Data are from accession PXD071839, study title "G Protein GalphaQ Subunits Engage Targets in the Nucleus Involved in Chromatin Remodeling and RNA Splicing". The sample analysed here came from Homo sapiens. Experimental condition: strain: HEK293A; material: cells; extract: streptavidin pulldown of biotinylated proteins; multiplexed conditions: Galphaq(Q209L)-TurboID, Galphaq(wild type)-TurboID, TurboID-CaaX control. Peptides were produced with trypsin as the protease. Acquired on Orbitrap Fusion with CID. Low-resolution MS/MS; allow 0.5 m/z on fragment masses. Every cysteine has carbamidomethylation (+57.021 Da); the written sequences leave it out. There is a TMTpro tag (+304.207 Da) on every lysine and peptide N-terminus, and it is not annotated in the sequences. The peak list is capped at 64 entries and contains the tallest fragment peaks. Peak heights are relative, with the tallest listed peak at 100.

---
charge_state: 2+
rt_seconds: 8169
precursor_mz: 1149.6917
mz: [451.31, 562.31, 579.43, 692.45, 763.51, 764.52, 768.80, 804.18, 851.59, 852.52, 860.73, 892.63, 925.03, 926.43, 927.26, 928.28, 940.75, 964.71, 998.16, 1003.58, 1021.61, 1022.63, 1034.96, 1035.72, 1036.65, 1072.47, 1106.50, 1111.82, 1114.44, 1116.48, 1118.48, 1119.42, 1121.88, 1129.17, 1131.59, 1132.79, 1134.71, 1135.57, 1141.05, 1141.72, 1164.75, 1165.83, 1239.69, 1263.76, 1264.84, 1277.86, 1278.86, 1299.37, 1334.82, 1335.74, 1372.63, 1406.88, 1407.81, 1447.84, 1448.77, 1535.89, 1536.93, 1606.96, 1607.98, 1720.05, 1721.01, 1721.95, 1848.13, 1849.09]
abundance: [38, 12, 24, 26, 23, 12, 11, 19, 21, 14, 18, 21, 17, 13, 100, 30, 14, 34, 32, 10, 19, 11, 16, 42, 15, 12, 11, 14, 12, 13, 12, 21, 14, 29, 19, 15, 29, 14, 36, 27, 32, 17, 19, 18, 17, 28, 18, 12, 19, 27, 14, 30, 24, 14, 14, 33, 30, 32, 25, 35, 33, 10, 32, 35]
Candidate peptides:
1. NKLAELEEALQK, confident, 99%
Modifications: only the fixed ones
Share of listed intensity explained: 65%
Backbone bonds with an ion: 11 of 11
Protein match: Keratin, type II cytoskeletal 5 (KRT5, P13647)
Stretches of unproven order: none
Peak annotations: y_1 = 451.31, y_2-NH3 = 562.31, y_2 = 579.43, y_3 = 692.45, y_4 = 763.51, y_4+i = 764.52, b_9²⁺ = 804.18, b_2 = 851.59, b_2+i = 852.52, b_10²⁺ = 860.73, y_5 = 892.63, y_11²⁺ = 940.75, b_3 = 964.71, y_6-H2O = 1003.58, y_6 = 1021.61, y_6+i = 1022.63, b_4 = 1035.72, b_4+i = 1036.65, y_7 = 1134.71, y_7+i = 1135.57, prec-H2O²⁺ = 1141.05, b_5 = 1164.75, b_5+i = 1165.83, y_8 = 1263.76, y_8+i = 1264.84, b_6 = 1277.86, b_6+i = 1278.86, y_9 = 1334.82, b_7 = 1406.88, b_7+i = 1407.81, y_10 = 1447.84, y_10+i = 1448.77, b_8 = 1535.89, b_8+i = 1536.93, b_9 = 1606.96, b_9+i = 1607.98, b_10 = 1720.05, b_10+i = 1721.01, b_11 = 1848.13, b_11+i = 1849.09